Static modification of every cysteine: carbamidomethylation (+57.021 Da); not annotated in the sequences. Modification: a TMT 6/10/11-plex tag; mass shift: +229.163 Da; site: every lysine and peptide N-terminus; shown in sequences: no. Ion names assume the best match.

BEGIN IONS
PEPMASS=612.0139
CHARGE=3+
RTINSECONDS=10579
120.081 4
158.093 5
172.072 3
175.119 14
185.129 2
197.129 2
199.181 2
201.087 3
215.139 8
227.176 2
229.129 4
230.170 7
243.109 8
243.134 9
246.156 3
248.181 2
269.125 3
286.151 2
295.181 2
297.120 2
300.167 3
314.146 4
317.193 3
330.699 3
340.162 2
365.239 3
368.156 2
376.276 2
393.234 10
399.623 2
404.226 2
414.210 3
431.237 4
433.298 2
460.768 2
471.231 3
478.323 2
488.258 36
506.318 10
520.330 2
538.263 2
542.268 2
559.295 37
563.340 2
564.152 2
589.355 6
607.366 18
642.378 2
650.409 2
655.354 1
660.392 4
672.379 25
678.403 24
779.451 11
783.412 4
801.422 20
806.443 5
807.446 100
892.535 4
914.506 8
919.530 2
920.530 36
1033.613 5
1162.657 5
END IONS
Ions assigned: 175.119 [y1 +R], 246.156 [y2 +A], 317.193 [y3 +A], 431.237 [y4 +N], 488.258 [y5 +G], 559.295 [y6 +A], 672.379 [y7 +L], 801.422 [y8 +E], 914.506 [y9 +L], 393.234 [b1 +Y], 506.318 [b2 +L], 607.366 [b3 +T], 678.403 [b4 +A], 807.446 [b5 +E], 920.530 [b6 +I], 1033.613 [b7 +L], 1162.657 [b8 +E], 158.093 [y1-17], 229.129 [y2-17], 300.167 [y3-17], 414.210 [y4-17], 471.231 [y5-17], 542.268 [y6-17], 655.354 [y7-17], 783.412 [y8-18], 589.355 [b3-18], 660.392 [b4-18], 365.239 [a1], 478.323 [a2], 650.409 [a4], 779.451 [a5], 892.535 [a6], 172.072 [int(GN)], 185.129 [int(LA)], 197.129 [int(LT-18)], 199.181 [int(IL-28)], 201.087 [int(AE)], 215.139 [int(LT)], 227.176 [int(IL)], 243.109 [int(AGN)], 243.134 [int(EI)], 314.146 [int(AGNA)], 230.170 [cleaved tag]
ID: YLTAEILELAGNAAR
Certainty: firm, 99%
Elemental formula: C79[13C]4H137N20[15N]O25 | Calculated monoisotopic mass: 1833.0199 Da | Mass error: -0.0 ppm | Neutral mass: 1833.020 Da | Termini: one end was not made by the enzyme | Order taken from the database: none

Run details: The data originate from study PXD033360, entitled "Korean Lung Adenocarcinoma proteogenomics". Sampled organism(s): Homo sapiens. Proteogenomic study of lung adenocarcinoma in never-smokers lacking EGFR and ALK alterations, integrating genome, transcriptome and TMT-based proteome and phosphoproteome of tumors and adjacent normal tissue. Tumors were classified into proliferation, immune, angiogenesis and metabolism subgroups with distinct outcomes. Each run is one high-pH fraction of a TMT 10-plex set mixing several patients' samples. Recorded for this sample: material: lung tissue; clinical group: never-smoker lung adenocarcinoma without EGFR or ALK alteration; extract: tryptic peptides, high-pH reversed-phase fraction, global proteome; fraction: 12. Digestion was done with trypsin. MS instrument: Q Exactive | fragmentation: HCD.